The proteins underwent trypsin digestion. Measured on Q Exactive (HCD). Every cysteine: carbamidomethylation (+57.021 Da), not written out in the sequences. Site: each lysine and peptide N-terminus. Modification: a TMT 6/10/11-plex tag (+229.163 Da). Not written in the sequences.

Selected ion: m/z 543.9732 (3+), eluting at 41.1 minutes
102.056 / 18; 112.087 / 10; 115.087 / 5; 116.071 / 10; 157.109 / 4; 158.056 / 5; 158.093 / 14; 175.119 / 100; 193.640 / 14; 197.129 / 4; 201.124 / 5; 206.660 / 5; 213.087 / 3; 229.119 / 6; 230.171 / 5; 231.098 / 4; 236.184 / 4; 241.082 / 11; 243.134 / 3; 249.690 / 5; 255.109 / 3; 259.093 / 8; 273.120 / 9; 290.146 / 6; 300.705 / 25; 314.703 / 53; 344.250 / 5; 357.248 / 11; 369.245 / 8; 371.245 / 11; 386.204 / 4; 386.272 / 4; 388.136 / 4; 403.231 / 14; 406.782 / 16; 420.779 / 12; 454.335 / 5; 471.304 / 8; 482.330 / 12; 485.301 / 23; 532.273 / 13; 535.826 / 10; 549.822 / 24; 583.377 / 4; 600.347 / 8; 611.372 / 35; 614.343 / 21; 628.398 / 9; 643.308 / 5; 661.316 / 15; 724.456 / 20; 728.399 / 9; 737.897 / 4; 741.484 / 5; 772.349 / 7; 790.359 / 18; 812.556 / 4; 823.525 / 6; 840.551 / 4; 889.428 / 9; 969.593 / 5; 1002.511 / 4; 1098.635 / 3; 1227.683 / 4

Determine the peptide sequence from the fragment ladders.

A precursor at m/z 543.9732 with charge 3+ means a neutral mass of 1628.898 Da.

y-ion series, C-terminus onward, starting at 19.018 (water plus a proton):
y1 175.119: +156.101 = R
y2 290.146: +115.027 = D
y3 403.231: +113.085 = L/I
y4 532.273: +129.042 = E
y5 661.316: +129.043 = E
y6 790.359: +129.043 = E
y7 889.428: +99.069 = V
y8 1002.511: +113.083 = L/I
Final y -> MH+: 627.39 = a gap, left open

b ladder, starting at 1.007 for a proton, read from the N-terminus:
b1 386.272: +385.265 = R with the terminal +229.16
b3 628.398: +242.126 = a gap that may be E + L/I (this step gives no order)
b4 741.484: +113.086 = L/I
b5 840.551: +99.067 = V
b6 969.593: +129.042 = E
b7 1098.635: +129.042 = E
b8 1227.683: +129.048 = E
Taking water and the last b ion from MH+ leaves 384.21 = a gap, left open

Reading, N- to C-terminus: R<gap 242.126>LVEEELDR (unresolved stretches are given as masses). L is written for L/I.

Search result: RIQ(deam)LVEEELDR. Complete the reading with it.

242.126 = IQ(deam) (calculated 242.127)
Peptide mass: 1628.894 Da (calculated).

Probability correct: 0.95
Fragment matches: 175.119 y1, 290.146 y2, 403.231 y3, 532.273 y4, 661.316 y5, 790.359 y6, 889.428 y7, 1002.511 y8, 386.272 b1, 193.640 b1(2+), 628.398 b3, 314.703 b3(2+), 741.484 b4, 371.245 b4(2+), 840.551 b5, 420.779 b5(2+), 969.593 b6, 485.301 b6(2+), 1098.635 b7, 549.822 b7(2+), 1227.683 b8, 614.343 b8(2+), 728.399 b10(2+), 157.109 y1-H2O, 158.093 y1-NH3, 273.120 y2-NH3, 386.204 y3-NH3, 643.308 y5-H2O, 772.349 y6-H2O, 482.330 b2-NH3, 611.372 b3-NH3, 724.456 b4-NH3, 823.525 b5-NH3, 812.556 a5, 201.124 int(VE-CO), 229.119 int(VE), 231.098 int(EE-CO), 241.082 int(EE-H2O), 243.134 int(IQ(deam)), 259.093 int(EE), 388.136 int(EEE), 102.056 immonium E, 112.087 immonium R-NH3, 230.171 cleaved tag